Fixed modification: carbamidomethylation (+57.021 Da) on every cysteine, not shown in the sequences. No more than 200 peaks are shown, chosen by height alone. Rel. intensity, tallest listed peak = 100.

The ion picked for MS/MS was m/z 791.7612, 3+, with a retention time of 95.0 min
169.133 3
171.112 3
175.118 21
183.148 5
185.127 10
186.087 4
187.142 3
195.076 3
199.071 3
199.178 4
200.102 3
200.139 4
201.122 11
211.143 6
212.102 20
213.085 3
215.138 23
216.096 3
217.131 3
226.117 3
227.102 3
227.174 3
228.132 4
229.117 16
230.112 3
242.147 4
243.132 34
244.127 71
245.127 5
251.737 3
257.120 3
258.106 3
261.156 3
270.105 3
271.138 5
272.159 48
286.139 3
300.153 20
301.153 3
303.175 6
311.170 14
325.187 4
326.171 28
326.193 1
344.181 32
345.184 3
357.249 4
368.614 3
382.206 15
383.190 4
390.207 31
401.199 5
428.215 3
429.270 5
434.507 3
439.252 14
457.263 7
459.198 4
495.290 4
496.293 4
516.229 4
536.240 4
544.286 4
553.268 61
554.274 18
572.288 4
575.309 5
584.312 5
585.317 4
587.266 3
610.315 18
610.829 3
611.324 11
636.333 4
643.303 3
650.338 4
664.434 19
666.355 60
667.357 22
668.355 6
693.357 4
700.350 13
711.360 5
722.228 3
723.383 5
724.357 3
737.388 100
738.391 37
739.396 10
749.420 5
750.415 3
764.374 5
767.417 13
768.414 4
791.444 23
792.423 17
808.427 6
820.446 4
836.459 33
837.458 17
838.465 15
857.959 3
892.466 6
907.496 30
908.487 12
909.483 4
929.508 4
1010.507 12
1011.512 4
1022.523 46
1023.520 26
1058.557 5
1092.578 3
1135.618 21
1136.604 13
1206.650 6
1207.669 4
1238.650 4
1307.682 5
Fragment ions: {"175.118": "y(1) +R", "303.175": "y(2) +Q", "390.207": "y(3) +S", "553.268": "y(4) +Y", "666.355": "y(5) +L", "737.388": "y(6) +A", "836.459": "y(7) +V", "907.496": "y(8) +A", "1022.523": "y(9) +D", "1135.618": "y(10) +L", "1206.650": "y(11) +A", "1307.682": "y(12) +T", "243.132": "b(2) +LE", "344.181": "b(3) +T", "457.263": "b(4) +L", "767.417": "b(7) +PNV", "1238.650": "b(12)", "536.240": "y(4)-NH3", "326.171": "b(3)-H2O", "439.252": "b(4)-H2O", "650.338": "b(6)-H2O", "749.420": "b(7)-H2O", "820.446": "b(8)-H2O", "215.138": "a(2)", "429.270": "a(4)", "171.112": "int VA", "183.148": "int LP-CO", "185.127": "int AL", "201.122": "int LD-CO", "211.143": "int LP", "212.102": "int PN", "216.096": "int SQ", "229.117": "int LD", "242.147": "int AVA", "286.139": "int DAV", "300.153": "int ALD", "311.170": "int PNV", "325.187": "int LPN", "382.206": "int PNVA", "401.199": "int ALDT", "495.290": "int PNVAL", "610.315": "int PNVALD", "326.193": "int LPN isotope", "345.184": "b(3) isotope", "554.274": "y(4) isotope", "611.324": "int PNVALD isotope", "667.357": "y(5) isotope", "668.355": "y(5) 2nd isotope", "738.391": "y(6) isotope", "739.396": "y(6) 2nd isotope", "768.414": "b(7) isotope", "837.458": "y(7) isotope", "838.465": "y(7) 2nd isotope", "1023.520": "y(9) isotope"}
Call: LETLPNVALDTALDAVALYSQR (prob. 0.99)
Chemical formula: C105H173N27O35
Calculated mass: 2372.2587 Da
Share of listed intensity explained: 68%
Bond coverage: 16 of 21
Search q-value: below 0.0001
Protein's organism: Phaeodactylum tricornutum
Measured neutral mass: 2372.262 Da

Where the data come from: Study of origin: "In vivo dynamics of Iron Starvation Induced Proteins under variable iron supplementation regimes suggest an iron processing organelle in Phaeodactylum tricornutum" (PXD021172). Organism(s): Phaeodactylum tricornutum. Experimental condition: material: cells. Enzymatic digestion was performed using trypsin. Mass spectrometer used: Q Exactive Plus.